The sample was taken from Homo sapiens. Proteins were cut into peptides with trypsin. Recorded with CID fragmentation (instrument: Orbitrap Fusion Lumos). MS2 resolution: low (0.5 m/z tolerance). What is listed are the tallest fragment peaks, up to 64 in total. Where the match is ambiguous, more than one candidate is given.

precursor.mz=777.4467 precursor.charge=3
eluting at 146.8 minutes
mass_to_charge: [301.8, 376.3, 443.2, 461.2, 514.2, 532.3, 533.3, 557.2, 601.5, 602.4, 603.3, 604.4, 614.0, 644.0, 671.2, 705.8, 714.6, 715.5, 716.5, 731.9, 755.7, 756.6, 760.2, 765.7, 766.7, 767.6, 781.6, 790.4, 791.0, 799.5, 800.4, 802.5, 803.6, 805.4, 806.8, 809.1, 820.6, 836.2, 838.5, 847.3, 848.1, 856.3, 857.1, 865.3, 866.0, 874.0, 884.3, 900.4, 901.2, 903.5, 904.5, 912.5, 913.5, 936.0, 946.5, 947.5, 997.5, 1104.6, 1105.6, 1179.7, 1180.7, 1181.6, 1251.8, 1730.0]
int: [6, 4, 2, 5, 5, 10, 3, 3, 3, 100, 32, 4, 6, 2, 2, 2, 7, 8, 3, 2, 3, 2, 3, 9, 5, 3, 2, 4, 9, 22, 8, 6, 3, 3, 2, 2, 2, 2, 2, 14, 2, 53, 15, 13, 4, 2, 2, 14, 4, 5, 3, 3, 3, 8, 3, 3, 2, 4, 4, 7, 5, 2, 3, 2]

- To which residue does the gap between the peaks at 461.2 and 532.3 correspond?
  For a gap of 71.1, the match is alanine (A), with residue mass 71.0.

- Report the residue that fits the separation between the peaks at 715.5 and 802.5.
  The distance between the peaks is 87.0, which fits the residue mass of serine (S), 87.0.

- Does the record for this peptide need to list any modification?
  Reportable modification: yes; oxidation on M2 and a TMT 6/10/11-plex tag on K20.

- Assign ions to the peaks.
  301.8 (y3++) | 376.3 (y1) | 443.2 (b4-H2O) | 461.2 (b4) | 514.2 (b5-H2O) | 532.3 (b5) | 533.3 (b5 13C) | 601.5 (b12++) | 602.4 (y3) | 603.3 (y3 13C) | 614.0 (y9++) | 714.6 (b14++) | 715.5 (y4) | 716.5 (y4 13C) | 799.5 (b16-H2O++ or b8) | 802.5 (y5) | 803.6 (y5 13C) | 856.3 (b17-H2O++) | 865.3 (b17++) | 900.4 (y15++) | 903.5 (y6) | 913.5 (b18++) | 946.5 (b9) | 947.5 (b9 13C) | 1104.6 (b11) | 1105.6 (b11 13C)

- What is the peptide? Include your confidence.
  VM[Oxidation]TIAPGLFGTPLLTSLPEK[TMT6plex] - near certain, 99%